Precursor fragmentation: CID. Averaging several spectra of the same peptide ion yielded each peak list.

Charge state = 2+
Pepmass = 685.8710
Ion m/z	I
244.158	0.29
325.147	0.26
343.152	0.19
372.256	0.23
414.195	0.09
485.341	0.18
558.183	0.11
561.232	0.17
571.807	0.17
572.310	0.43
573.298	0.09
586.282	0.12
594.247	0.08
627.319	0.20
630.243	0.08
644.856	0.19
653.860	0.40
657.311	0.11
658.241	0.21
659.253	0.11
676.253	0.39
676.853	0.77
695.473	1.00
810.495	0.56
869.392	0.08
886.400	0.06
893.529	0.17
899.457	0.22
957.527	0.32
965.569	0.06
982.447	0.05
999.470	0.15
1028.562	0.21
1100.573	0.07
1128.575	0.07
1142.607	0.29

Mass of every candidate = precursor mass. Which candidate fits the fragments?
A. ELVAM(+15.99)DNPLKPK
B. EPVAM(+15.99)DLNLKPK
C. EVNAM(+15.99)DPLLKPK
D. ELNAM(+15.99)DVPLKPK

EVNAM(+15.99)DPLLKPK, labeled C.

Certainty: 0.99
Fragment assignments:
244.158  y2
325.147  b3-H2O
343.152  b3
372.256  y3
414.195  b4
485.341  y4
561.232  b5
571.807  y10++
653.860  precursor-CH4SO++
658.241  b6-H2O
659.253  b6-H2O iso1
676.253  b6
676.853  precursor-H2O++
695.473  y6
810.495  y7
886.400  b8
893.529  y8-CH4SO
957.527  y8
982.447  b9-NH3
999.470  b9
1028.562  y9
1142.607  y10